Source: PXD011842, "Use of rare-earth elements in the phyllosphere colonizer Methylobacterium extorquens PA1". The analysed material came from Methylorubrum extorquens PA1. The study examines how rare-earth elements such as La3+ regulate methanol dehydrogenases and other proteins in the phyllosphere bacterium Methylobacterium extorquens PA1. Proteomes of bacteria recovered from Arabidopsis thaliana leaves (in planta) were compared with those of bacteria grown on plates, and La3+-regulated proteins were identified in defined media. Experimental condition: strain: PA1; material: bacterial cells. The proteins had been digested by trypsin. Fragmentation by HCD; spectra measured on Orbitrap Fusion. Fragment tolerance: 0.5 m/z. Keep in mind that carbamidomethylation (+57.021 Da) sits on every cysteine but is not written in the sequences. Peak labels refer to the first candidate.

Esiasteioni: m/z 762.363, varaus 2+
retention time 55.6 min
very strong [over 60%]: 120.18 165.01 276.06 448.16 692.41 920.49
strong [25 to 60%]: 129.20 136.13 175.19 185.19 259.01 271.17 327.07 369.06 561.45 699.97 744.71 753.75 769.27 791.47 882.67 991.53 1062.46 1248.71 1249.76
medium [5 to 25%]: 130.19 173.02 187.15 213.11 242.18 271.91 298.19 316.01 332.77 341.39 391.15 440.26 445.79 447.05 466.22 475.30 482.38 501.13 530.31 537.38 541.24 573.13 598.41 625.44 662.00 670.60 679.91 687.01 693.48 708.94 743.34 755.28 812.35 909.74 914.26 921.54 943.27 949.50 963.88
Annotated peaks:
ion	m/z
y1	175.19
y3	391.15
y4	448.16
y5	561.45
y6	692.41
y7	791.47
y8	920.49
y9	991.53
y10	1062.46
y12	1248.71
b2	276.06
b2-NH3	259.01
b3-NH3	316.01
y6 iso1	693.48
y8 iso1	921.54
y12 iso1	1249.76
Best match: FQGEAAEVMLGSER - firm, 99%
Modifications: none; Monoisotopic mass: 1522.7086 Da; Matched intensity: 38%; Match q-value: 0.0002; From protein: Peptidyl-tRNA hydrolase (pth, A9W5L3); Location: 42-55; Precursor neutral mass: 1522.711 Da